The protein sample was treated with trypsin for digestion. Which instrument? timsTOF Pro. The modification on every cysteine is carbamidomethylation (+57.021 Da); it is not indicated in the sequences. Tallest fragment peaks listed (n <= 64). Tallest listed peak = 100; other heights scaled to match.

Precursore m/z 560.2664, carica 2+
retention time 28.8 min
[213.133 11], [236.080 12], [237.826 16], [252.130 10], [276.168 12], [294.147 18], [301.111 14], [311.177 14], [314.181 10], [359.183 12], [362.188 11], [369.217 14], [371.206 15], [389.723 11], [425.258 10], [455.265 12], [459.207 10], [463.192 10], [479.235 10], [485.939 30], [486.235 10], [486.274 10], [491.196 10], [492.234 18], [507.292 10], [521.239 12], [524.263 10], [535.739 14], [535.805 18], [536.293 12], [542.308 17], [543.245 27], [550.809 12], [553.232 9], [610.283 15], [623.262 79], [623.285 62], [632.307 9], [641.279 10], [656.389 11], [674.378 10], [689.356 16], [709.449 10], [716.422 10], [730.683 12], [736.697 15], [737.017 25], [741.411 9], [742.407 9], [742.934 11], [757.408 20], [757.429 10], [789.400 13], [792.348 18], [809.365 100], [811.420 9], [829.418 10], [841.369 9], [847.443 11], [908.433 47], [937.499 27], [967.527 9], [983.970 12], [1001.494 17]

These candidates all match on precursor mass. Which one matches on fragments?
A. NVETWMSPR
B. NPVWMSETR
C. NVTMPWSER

Select B (NPVWMSETR). The b and y ions that match come to 0 for A, 5 for B and 0 for C.

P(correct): 0.99
Annotated peaks:
276.168  y2
623.285  y5
809.365  y6
908.433  y7
311.177  b3
294.147  b3-NH3
610.283  b5-H2O